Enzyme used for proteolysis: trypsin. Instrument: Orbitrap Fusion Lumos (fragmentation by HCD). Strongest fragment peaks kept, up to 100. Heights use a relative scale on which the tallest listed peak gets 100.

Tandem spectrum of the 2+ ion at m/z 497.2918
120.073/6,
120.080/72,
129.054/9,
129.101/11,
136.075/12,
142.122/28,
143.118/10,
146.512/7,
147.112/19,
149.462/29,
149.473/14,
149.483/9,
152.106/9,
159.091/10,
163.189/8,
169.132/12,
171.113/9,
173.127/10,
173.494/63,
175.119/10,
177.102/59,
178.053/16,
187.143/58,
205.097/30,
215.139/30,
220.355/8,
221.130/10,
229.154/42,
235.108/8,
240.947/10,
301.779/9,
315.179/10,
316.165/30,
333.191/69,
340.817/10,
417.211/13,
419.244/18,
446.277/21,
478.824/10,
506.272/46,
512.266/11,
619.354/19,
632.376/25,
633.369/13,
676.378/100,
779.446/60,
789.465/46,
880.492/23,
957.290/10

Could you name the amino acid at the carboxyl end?
That is lysine (K).

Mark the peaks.
147.112: y1, 333.191: y2, 446.277: y3, 632.376: y5, 779.446: y6, 880.492: y7, 215.139: b2, 129.101: y1-H2O, 315.179: y2-H2O, 316.165: y2-NH3, 187.143: a2, 120.080: Imm-F, 159.091: Imm-W

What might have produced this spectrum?
LTFSVIWK 99%